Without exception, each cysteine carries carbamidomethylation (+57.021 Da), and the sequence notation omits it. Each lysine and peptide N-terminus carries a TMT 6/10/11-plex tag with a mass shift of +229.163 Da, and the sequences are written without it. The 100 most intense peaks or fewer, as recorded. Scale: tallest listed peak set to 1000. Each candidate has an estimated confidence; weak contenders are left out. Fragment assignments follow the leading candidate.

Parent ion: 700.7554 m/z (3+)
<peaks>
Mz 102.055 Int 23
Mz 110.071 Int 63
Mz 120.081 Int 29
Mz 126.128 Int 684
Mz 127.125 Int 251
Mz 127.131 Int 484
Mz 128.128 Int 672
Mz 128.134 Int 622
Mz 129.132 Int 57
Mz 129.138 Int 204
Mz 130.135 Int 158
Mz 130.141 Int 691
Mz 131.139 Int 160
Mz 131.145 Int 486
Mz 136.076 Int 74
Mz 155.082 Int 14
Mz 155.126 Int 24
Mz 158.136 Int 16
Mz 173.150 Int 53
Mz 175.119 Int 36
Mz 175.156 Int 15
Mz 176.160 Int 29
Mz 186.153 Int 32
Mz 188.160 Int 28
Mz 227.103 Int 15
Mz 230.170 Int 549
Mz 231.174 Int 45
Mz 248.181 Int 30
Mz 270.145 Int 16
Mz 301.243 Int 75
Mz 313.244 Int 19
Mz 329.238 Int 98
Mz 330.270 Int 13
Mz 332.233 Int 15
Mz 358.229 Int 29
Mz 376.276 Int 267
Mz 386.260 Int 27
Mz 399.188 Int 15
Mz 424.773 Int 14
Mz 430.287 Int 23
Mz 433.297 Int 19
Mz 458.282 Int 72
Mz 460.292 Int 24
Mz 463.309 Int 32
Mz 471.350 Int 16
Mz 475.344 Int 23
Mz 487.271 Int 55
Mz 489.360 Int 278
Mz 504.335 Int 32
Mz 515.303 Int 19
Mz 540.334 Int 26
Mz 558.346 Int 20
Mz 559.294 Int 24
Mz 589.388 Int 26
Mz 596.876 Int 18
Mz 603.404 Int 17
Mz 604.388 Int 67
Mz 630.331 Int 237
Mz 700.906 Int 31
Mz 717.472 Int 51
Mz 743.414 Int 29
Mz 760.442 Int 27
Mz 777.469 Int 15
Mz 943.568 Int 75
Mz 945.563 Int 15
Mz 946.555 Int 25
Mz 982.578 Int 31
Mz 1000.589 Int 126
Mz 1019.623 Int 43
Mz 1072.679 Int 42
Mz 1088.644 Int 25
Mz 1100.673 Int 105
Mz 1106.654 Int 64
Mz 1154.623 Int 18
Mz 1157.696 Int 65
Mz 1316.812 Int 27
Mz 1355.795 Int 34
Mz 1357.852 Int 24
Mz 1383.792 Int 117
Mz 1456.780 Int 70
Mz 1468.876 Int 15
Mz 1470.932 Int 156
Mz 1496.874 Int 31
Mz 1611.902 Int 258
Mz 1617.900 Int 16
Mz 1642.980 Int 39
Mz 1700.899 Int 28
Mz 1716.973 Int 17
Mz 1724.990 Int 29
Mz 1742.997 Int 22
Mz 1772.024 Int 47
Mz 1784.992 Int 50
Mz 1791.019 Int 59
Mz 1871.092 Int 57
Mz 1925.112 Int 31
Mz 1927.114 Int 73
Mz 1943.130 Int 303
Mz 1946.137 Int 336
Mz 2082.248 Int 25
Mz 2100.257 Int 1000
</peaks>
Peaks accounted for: 376.276 -> y1 +K, 489.360 -> y2 +I, 604.388 -> y3 +D, 717.472 -> y4 +I, 943.568 -> y6 +PE, 1000.589 -> y7 +G, 1357.852 -> y8 +K, 1470.932 -> y9 +L, 1642.980 -> y11 +GD, 1772.024 -> y12 +E, 329.238 -> b1 +V, 458.282 -> b2 +E, 515.303 -> b3 +G, 630.331 -> b4 +D, 743.414 -> b5 +L, 1100.673 -> b6 +K, 1157.696 -> b7 +G, 1383.792 -> b9 +PE, 1496.874 -> b10 +I, 1611.902 -> b11 +D, 1724.990 -> b12 +I, 471.350 -> y2-18, 982.578 -> y7-18, 301.243 -> a1, 430.287 -> a2, 1072.679 -> a6, 1355.795 -> a9, 1468.876 -> a10, 2100.257 -> parent, 102.055 -> imm(E), 230.170 -> tag ion, 126.128 -> reporter, 127.125 -> reporter, 127.131 -> reporter, 128.128 -> reporter, 128.134 -> reporter, 129.132 -> reporter, 129.138 -> reporter, 130.135 -> reporter, 130.141 -> reporter, 131.139 -> reporter, 131.145 -> reporter, 231.174 -> tag ion iso1
Peptide candidates:
* VEGDLKGPEIDIK 0.99
Matched intensity: 79%; Bond coverage: 11 of 12; Protein: Neuroblast differentiation-associated protein AHNAK (AHNAK, Q09666); Protein's organism: Homo sapiens

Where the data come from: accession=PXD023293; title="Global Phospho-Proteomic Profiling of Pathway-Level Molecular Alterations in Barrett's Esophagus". Sample species: Homo sapiens. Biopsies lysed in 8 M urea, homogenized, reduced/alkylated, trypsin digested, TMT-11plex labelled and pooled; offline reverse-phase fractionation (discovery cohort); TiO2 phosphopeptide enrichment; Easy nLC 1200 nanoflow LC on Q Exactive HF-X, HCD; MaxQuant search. The sample was digested using trypsin. The mass spectrometer was Q Exactive HF-X. Fragments with a clear isotope pattern were recalculated as singly charged ions.